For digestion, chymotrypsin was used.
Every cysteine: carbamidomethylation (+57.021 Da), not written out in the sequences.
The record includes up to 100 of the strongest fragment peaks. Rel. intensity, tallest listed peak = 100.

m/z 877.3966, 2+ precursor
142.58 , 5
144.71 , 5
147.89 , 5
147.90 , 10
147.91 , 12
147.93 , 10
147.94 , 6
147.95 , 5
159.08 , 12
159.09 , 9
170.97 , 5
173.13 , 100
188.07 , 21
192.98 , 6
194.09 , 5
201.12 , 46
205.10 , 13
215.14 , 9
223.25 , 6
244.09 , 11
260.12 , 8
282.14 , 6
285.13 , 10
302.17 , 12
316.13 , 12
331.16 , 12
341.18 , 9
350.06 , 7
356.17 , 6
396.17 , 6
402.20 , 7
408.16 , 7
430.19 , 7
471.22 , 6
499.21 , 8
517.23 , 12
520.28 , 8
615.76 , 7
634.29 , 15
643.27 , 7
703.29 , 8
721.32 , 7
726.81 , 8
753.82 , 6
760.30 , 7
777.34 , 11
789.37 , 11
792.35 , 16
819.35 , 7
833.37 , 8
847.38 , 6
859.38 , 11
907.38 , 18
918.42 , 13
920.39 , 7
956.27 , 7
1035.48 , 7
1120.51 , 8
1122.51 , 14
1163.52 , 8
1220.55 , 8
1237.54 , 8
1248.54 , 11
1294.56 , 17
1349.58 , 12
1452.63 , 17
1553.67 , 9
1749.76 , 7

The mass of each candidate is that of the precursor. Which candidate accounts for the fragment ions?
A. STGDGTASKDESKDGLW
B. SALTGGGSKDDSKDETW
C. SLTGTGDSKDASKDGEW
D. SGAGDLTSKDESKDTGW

Choice C (SLTGTGDSKDASKDGEW).

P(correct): 0.99
Assigned peaks: 205.10 (y1+), 634.29 (y5+), 721.32 (y6+), 792.35 (y7+), 907.38 (y8+), 1035.48 (y9+), 1122.51 (y10+), 1237.54 (y11+), 1294.56 (y12+), 1452.63 (y14+), 726.81 (y14++), 1553.67 (y15+), 777.34 (y15++), 201.12 (b2+), 302.17 (b3+), 1120.51 (b12+), 316.13 (y2-H2O+), 341.18 (b4-H2O+), 173.13 (a2+), 159.08 (TG internal), 215.14 (LT internal), 260.12 (TGT internal), 331.16 (DSK internal), 402.20 (SKDA internal), 430.19 (KDGE internal), 159.09 (W immonium)